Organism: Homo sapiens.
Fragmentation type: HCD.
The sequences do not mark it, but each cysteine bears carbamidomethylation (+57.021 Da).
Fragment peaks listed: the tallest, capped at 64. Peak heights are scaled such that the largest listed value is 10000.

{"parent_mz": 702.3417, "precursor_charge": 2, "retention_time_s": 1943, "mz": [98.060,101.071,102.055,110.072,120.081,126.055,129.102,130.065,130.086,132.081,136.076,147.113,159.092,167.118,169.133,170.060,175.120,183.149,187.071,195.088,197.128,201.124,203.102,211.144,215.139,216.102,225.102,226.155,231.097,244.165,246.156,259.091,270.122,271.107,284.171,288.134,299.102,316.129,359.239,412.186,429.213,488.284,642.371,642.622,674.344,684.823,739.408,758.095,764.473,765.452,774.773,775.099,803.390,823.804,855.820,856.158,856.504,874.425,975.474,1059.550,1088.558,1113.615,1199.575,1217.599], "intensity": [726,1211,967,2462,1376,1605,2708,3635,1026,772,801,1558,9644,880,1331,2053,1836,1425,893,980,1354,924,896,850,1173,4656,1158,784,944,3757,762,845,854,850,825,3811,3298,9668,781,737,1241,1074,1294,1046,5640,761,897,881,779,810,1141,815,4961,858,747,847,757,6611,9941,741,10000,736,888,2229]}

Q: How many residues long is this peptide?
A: Peptide length = 12 residues.

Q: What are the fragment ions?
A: y1 (175.12), y2 (246.16), y3 (359.24), y4 (488.28), y6 (674.34), y7 (803.39), y8 (874.43), y9 (975.47), y10 (1088.56), y11 (1217.60), b2 (316.13), b3 (429.21), a2 (288.13), int EG (187.07), int LT-H2O (197.13), int LT (215.14), int EE-CO (231.10), int EE (259.09), immonium E (102.06), immonium W (159.09)

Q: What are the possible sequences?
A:
* WELTAEGEEIAR, 0.99

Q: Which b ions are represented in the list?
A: b2 and b3.